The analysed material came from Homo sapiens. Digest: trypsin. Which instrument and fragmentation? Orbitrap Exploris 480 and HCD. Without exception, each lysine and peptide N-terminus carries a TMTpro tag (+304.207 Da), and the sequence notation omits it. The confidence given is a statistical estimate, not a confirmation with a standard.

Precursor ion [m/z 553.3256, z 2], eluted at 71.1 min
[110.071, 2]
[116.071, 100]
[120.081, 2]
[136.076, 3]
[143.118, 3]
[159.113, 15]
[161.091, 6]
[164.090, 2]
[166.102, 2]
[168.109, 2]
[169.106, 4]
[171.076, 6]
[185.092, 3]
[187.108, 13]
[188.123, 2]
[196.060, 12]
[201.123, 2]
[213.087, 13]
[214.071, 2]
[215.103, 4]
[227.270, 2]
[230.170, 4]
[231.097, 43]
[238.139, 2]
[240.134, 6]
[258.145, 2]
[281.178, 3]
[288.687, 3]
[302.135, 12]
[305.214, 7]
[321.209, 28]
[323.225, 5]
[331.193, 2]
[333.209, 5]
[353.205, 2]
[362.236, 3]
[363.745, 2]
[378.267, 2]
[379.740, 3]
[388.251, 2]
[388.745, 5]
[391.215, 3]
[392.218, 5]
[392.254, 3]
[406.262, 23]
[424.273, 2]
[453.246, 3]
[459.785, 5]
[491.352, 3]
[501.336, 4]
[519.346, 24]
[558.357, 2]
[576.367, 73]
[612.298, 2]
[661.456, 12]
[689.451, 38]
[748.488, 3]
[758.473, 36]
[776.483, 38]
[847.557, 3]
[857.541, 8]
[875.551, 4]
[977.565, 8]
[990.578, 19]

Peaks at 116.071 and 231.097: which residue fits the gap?
The distance between the peaks is 115.026, which fits the residue mass of aspartate (D), 115.027.

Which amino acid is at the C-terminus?
Proline, symbol P.

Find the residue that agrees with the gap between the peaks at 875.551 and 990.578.
A residue mass of 115.027, that of aspartate (D), matches the observed gap of 115.027.

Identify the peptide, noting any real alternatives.
TIGISVDP
Posterior probability: 99%

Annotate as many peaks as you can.
116.071 (y1); 159.113 (internal-SV-CO); 187.108 (internal-SV); 201.123 (internal-IS); 213.087 (y2-H2O); 215.103 (internal-VD); 231.097 (y2); 240.134 (internal-GIS-H2O); 258.145 (internal-GIS); 302.135 (internal-SVD); 305.214 (tag ion); 378.267 (a1); 406.262 (b1); 491.352 (a2); 501.336 (b2-H2O); 519.346 (b2); 558.357 (b3-H2O); 576.367 (b3); 661.456 (a4); 689.451 (b4); 748.488 (a5); 758.473 (b5-H2O); 776.483 (b5); 847.557 (a6); 857.541 (b6-H2O); 875.551 (b6); 990.578 (b7)

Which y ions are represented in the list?
y1 and y2.

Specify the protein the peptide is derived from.
Large ribosomal subunit protein eL13 (RPL13, P26373), residues 93 to 100.

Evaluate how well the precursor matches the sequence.
Taking 553.3248 as the calculated m/z, the error equals +1.4 ppm.